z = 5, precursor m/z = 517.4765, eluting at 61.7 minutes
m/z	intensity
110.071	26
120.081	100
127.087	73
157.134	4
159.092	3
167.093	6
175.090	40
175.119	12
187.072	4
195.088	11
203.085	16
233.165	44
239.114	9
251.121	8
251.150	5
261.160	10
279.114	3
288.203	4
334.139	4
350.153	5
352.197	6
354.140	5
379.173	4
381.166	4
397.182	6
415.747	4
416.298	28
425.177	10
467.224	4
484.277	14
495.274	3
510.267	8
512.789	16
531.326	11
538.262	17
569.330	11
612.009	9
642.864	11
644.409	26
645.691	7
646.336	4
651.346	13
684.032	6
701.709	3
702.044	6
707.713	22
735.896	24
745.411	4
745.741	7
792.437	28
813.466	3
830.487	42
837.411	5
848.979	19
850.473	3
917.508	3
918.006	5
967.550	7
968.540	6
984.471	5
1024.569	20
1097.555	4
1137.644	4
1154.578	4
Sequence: AMFLADTHLLGEFLGHWLDKLR (prob. 99%)
Modifications: none | Calculated monoisotopic mass: 2582.3468 Da | Intensity explained: 80% | Bond coverage: 19 of 21 | From protein: Metallophosphoesterase 1 (MPPE1, Q53F39) | Organism: Homo sapiens | Measured neutral mass: 2582.346 Da | Residues whose order the peaks leave open: A1-M2, G11-E12
Fragment assignments:
110.071	26	imm(H)
120.081	100	imm(F)
127.087	73	?
157.134	4	?
159.092	3	imm(W)
167.093	6	int GH-CO
175.090	40	a2
175.119	12	y1
187.072	4	int AD
195.088	11	int GH
203.085	16	b2
233.165	44	int FL-CO
239.114	9	int TH
251.121	8	int MF-CO
251.150	5	int HL
261.160	10	int FL
279.114	3	int MF
288.203	4	y2
334.139	4	int GEF
350.153	5	b3
352.197	6	int THL
354.140	5	int DTH
379.173	4	?
381.166	4	int GHW
397.182	6	?
415.747	4	y6++
416.298	28	y3
425.177	10	int ADTH
467.224	4	int DTHL
484.277	14	y7++
495.274	3	?
510.267	8	?
512.789	16	y8++
531.326	11	y4
538.262	17	?
569.330	11	y9++
612.009	9	y15+++
642.864	11	y10++
644.409	26	y5
645.691	7	y16+++
646.336	4	?
651.346	13	?
684.032	6	y17+++
701.709	3	?
702.044	6	?
707.713	22	y18+++
735.896	24	y12++
745.411	4	y19+++
745.741	7	y19+++ 13C
792.437	28	y13++
813.466	3	y6-NH3
830.487	42	y6
837.411	5	?
848.979	19	y14++
850.473	3	?
917.508	3	y15++
918.006	5	y15++ 13C
967.550	7	y7
968.540	6	?
984.471	5	?
1024.569	20	y8
1097.555	4	?
1137.644	4	y9
1154.578	4	?

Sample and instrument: Sample: Homo sapiens. Proteolytic enzyme: trypsin. Fragmentation type: HCD.